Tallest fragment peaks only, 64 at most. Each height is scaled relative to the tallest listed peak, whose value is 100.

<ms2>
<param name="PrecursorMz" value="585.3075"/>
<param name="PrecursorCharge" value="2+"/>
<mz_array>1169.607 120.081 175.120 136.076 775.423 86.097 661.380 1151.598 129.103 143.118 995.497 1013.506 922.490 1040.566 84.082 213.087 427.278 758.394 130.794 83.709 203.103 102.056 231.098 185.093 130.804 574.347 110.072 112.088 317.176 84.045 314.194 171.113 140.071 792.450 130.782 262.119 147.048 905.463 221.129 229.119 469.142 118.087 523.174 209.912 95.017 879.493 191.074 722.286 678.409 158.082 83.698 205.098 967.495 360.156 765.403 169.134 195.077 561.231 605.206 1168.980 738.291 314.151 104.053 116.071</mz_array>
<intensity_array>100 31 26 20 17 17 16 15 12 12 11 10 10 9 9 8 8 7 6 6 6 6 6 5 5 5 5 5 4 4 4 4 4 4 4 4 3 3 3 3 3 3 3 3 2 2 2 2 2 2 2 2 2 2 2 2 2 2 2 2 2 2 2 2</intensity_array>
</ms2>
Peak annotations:
84.045 E-H2O immonium
86.097 L/I immonium
102.056 a1
112.088 R-NH3 immonium
120.081 F immonium
175.120 y1
203.103 a2
213.087 b2-H2O
231.098 b2
314.194 y2-NH3
360.156 b3-H2O
427.278 y3-NH3
561.231 b5-H2O
574.347 y4-NH3
661.380 y5-NH3
678.409 y5
775.423 y6-NH3
792.450 y6
922.490 y7-NH3
995.497 b8
1040.566 y8
1169.607 precursor
Peptide call: ETFNSFLRR (very strong, 99%)
Modified residues: none | Molecular formula: C52H80N16O15 | Precursor mass error: +1.3 ppm | Matched intensity: 61% | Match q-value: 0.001 | Protein's organism: Homo sapiens | Observed mass: 1168.600 Da

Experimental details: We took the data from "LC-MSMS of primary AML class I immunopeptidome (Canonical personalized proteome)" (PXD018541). The biological source of the sample is Homo sapiens. Experimental condition: material: leukemic blasts; clinical group: acute myeloid leukemia; extract: MHC class I peptides. Digestion protocol: none (no protease). The experiment used Q Exactive HF as its mass spectrometer.